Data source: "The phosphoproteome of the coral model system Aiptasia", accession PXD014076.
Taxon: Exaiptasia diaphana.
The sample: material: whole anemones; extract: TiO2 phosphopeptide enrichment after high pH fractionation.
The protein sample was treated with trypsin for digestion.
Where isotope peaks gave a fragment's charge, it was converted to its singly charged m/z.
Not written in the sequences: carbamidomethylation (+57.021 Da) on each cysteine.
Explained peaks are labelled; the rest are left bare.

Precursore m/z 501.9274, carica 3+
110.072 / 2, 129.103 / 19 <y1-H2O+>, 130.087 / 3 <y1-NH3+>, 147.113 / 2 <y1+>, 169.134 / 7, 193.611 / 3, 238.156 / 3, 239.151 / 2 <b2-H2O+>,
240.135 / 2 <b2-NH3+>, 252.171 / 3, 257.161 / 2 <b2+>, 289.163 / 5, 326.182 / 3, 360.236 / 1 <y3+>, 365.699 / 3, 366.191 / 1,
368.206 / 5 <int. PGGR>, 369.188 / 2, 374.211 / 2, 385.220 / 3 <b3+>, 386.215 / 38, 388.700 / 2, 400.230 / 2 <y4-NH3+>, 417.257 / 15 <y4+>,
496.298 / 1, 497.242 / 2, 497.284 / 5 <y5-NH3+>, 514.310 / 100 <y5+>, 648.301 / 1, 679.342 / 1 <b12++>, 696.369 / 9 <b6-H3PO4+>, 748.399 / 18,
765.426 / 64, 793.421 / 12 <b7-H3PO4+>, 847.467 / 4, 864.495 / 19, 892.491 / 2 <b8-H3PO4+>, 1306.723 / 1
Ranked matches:
  KQQELS[Phospho]PVPGGRK (prob. 99%)
Mods: phosphorylation on S6
Elemental formula: C61H107N20O22P
Calculated monoisotopic mass: 1502.7606 Da
Precursor mass error: -0.2 ppm
Share of listed intensity explained: 50%
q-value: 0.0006
Protein: NOT2/NOT3/NOT5 C-terminal domain-containing protein (A0A913XU33)
Position in protein: 12-24
Measured neutral mass: 1502.760 Da
Residues the ladder does not order: K1-Q2, E4-V8, G11-R12